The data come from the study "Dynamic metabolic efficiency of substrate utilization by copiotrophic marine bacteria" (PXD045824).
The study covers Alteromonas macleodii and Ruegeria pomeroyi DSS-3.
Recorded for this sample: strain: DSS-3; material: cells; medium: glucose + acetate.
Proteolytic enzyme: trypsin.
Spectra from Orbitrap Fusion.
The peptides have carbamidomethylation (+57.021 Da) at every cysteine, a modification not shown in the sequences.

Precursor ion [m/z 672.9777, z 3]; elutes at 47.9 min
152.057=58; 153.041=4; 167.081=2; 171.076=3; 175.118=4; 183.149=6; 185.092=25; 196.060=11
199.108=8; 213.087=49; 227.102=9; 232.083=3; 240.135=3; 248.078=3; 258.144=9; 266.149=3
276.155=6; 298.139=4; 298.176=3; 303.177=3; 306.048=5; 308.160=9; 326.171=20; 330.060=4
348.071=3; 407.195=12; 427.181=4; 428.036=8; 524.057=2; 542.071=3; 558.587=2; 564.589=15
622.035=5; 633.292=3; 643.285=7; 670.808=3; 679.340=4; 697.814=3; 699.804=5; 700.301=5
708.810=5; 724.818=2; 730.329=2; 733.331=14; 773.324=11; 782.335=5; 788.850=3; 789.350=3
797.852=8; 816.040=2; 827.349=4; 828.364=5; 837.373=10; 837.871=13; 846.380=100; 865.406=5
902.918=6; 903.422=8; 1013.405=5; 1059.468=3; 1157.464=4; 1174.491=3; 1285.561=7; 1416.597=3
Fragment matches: 185.092 a2; 199.108 internal PE-28; 213.087 b2; 227.102 internal PE; 258.144 y2-18; 276.155 y2; 298.139 internal PEA; 298.176 a3; 308.160 b3-18; 326.171 b3; 407.195 y3; 427.181 internal PEAE; 564.589 y15(3+); 633.292 y11(2+); 679.340 y6; 697.814 y12(2+); 724.818 y13-17(2+); 733.331 y13(2+); 788.850 y14-18(2+); 789.350 y14-18(2+) M+1; 797.852 y14(2+); 837.373 y15-18(2+); 837.871 y15-17(2+); 846.380 y15(2+); 865.406 y8; 902.918 y16(2+); 903.422 y16(2+) M+1
Peptide matches:
#1 DPLPEAEERDGESGKMEK | secure, 99%
Modified residues: none
Chemical formula: C82H133N23O34S
Mass error: +0.3 ppm
Share of listed intensity explained: 62%
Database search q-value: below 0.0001
Protein: Ferredoxin (SPO1419, Q5LTJ5)
Residues: 85-102
Protein's organism: Ruegeria pomeroyi
Residues whose order the peaks leave open: D1-P2, E8-D10, G11-E12, S13-K15, E17-K18